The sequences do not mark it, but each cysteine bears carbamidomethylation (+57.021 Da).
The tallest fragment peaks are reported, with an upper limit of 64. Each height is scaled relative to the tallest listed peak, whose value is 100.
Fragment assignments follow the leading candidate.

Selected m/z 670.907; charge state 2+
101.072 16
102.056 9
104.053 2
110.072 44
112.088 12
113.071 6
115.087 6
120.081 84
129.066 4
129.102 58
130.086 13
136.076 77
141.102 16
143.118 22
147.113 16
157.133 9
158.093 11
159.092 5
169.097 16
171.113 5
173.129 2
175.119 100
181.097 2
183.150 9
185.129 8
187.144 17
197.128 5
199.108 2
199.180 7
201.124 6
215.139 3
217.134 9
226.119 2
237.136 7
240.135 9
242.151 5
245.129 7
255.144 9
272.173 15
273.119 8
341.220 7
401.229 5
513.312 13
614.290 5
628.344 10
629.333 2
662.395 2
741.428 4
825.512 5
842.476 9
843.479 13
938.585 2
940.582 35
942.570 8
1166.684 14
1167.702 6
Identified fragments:
- 175.119: y1 +R
- 940.582: y8
- 245.129: b2 +FP
- 401.229: b3 +R
- 938.585: b8
- 1166.684: b10 +LD
- 158.093: y1-NH3
- 273.119: y2-NH3
- 217.134: a2
- 662.395: p-NH3++
- 112.088: imm R-NH3
- 120.081: imm F
Best candidate: FPRPTILLLDR (prob. 90%) or FPRPTILIIDR (prob. 10%)
Formula: C63H105N17O15
Calculated mass: 1339.7976 Da
Matched intensity: 36%
Precursor neutral mass: 1339.799 Da

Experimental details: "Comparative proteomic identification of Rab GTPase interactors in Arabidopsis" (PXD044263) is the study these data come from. Source organism: Arabidopsis thaliana. Conditions of this sample: strain: Col-0; material: roots; treatment: naphthyl acetic acid; dose: 5 µM; time: 3 days after treatment (17 days growth); medium: 0.3x Murashige and Skoog, 1% sucrose, liquid; extract: anti-GFP co-immunoprecipitation of crosslinked microsomes. Protease used: trypsin. The mass spectrometer was Q Exactive.